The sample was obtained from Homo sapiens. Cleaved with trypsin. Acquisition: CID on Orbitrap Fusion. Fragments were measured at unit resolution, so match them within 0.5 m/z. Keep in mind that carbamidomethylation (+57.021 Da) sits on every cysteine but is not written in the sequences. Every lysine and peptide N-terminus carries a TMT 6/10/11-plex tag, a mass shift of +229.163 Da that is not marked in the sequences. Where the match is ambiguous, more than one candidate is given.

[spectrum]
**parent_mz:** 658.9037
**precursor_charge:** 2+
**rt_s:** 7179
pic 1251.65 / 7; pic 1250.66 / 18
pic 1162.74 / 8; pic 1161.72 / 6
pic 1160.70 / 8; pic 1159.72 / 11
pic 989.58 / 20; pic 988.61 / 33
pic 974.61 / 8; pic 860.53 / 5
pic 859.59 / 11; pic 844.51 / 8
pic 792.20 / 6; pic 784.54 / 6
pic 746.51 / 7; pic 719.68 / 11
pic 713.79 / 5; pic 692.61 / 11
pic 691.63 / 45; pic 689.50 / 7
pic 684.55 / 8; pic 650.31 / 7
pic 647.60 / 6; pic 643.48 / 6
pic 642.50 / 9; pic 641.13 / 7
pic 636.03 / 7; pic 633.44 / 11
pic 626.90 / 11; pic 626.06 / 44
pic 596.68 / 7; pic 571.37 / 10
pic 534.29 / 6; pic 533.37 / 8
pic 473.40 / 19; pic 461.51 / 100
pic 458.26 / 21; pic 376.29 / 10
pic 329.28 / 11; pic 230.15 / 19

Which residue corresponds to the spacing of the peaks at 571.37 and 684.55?
The two peaks differ by 113.18; this matches leucine or isoleucine (L/I), residue mass 113.08.

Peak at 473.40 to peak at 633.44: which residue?
Gap 160.04: cysteine (C) with carbamidomethylation, residue mass 160.03.

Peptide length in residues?
The peptide has 7 residues.

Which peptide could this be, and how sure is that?
LDIICPK
Conf.: 0.99

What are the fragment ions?
376.29 -> y(1)+; 473.40 -> y(2)+; 633.44 -> y(3)+; 746.51 -> y(4)+; 859.59 -> y(5)+; 974.61 -> y(6)+; 458.26 -> b(2)+; 571.37 -> b(3)+; 684.55 -> b(4)+; 844.51 -> b(5)+; 860.53 -> y(5)+ isotope

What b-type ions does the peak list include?
b2, b3, b4 and b5.

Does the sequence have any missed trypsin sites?
No, none.

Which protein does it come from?
Ephrin-B2 (EFNB2, P52799), residues 58 to 64.

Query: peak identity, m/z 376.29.
Peak at m/z 376.29, assigned y(1)+: the last residue (K), charge 1+.